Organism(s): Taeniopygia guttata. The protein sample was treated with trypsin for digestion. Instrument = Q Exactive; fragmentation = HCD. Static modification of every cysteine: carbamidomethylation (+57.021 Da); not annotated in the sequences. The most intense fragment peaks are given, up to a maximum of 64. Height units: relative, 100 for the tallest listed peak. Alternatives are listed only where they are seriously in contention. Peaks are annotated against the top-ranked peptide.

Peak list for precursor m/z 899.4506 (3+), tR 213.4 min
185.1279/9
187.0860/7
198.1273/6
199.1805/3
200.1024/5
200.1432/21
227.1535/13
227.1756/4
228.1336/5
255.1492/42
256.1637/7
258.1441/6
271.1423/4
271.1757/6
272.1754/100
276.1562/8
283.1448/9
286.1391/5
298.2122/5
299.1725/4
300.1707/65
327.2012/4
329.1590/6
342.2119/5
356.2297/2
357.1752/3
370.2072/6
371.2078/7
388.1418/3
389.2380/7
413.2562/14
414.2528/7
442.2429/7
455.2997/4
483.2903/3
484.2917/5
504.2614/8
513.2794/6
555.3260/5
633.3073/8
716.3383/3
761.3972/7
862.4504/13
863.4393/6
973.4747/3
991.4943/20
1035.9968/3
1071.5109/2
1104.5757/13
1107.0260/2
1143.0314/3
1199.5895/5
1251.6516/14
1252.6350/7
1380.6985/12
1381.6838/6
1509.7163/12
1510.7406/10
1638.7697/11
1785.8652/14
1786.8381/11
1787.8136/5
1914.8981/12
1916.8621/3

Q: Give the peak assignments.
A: y2 +EK at 276.1562, y3 +L at 389.2380, y4 +D at 504.2614, y5 +E at 633.3073, y6 +K at 761.3972, y7 +T at 862.4504, y8 +E at 991.4943, y9 +I at 1104.5757, y10 +F at 1251.6516, y11 +E at 1380.6985, y12 +E at 1509.7163, y13 +E at 1638.7697, y14 +F at 1785.8652, y15 +E at 1914.8981, y17++ +GV at 1035.9968, y18++ +A at 1071.5109, y19++ +A at 1107.0260, b2 +WL at 300.1707, b3 +L at 413.2562, b4 +A at 484.2917, b5 +A at 555.3260, y2-H2O at 258.1441, y8-H2O at 973.4747, a2 at 272.1754, internal-LA at 185.1279, internal-LL-CO at 199.1805, internal-AAG at 200.1024, internal-LL at 227.1756, internal-AGV at 228.1336, internal-LAA at 256.1637, internal-AAAG at 271.1423, internal-GVE at 286.1391, internal-LLA at 298.2122, internal-AAGV at 299.1725, internal-LAAA at 327.2012, internal-AGVE at 357.1752

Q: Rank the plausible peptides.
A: WLLAAAGVEFEEEFIETKEDLEK
Reliability: 0.99

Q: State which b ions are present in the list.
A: b2, b3, b4 and b5.

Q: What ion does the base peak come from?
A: The ion a2 gives the peak at m/z 272.1754; it corresponds to the first 2 residues (WL), charge 1+, minus CO.

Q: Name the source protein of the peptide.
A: Glutathione S-transferase (LOC100219265, H0ZRM4), residues 21 to 43; number of other genes with the same peptide: 1.